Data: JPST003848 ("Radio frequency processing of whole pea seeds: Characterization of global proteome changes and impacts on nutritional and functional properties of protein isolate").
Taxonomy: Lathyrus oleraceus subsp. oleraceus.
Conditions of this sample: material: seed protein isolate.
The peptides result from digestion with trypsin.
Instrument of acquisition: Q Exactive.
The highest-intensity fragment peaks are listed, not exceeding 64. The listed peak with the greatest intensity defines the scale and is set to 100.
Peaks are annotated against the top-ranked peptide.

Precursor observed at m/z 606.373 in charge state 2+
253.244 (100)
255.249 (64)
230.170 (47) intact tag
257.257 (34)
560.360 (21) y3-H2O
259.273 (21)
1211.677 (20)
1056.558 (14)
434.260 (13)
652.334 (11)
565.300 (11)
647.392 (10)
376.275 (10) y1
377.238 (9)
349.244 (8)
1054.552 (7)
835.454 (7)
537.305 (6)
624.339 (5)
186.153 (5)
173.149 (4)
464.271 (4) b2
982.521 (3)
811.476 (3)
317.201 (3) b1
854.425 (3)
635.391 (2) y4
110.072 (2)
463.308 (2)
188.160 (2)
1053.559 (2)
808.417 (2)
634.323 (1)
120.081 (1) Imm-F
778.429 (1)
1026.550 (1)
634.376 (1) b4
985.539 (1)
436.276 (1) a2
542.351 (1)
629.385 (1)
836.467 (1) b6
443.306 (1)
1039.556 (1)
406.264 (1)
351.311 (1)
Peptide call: [TMT6plex]-SFIGTTK[TMT6plex]
Posterior probability: 90%
Share of listed intensity explained: 20%
Bond coverage: 5 of 6
Protein: Adenylosuccinate synthetase, chloroplastic (PURA, A0A9D5AYP6)
Protein positions: 186-192
Species: Pisum sativum
Order not shown by the fragments: none
Likely co-fragmented peptide: [TMT6plex]-FGMSPSK[TMT6plex] [z=2] - 434.260 b2, 463.308 y2, 565.300 b3, 647.392 y4, 652.334 b4, 778.429 y5, 835.454 y6